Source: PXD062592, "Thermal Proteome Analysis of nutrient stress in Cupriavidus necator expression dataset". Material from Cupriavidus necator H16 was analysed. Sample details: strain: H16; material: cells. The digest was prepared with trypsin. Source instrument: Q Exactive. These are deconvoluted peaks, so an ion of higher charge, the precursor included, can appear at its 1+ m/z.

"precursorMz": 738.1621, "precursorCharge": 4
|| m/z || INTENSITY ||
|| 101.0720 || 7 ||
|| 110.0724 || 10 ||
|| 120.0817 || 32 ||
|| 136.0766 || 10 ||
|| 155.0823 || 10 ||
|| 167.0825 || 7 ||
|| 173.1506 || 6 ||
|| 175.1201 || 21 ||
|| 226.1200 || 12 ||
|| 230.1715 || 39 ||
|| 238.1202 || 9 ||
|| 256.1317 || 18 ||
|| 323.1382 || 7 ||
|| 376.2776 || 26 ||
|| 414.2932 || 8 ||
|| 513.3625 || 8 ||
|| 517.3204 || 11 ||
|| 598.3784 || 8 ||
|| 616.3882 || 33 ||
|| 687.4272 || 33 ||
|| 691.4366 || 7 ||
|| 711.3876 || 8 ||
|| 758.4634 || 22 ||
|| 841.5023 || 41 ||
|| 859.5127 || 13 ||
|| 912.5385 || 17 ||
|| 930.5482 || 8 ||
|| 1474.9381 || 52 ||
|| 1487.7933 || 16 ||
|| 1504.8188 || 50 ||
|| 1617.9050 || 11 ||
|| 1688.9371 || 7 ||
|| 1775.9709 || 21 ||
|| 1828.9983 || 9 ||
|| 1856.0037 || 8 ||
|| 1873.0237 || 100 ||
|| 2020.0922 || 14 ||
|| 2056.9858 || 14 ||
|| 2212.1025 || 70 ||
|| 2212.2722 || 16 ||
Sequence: (+229.16)-SVTVAATAFPSALPAAQFRPH(+57.02)GLTPR
ID confidence: 0.30
Next best: none in contention
Peak assignments: Q immonium (101.07), H immonium (110.07), F immonium (120.08), y1 (175.12), whole tag (230.17), internal-PSA-H2O (238.12), internal-PSA (256.13), b3 (517.32), b4-H2O (598.38), b4 (616.39), b5 (687.43), b6 (758.46), b7-H2O (841.50), b7 (859.51), b8-H2O (912.54), b8 (930.55), y13-NH3 (1487.79), y13 (1504.82), y14 (1617.91), y15 (1688.94), y16 (1775.97), y17-NH3 (1856.00), y17 (1873.02), y18 (2020.09)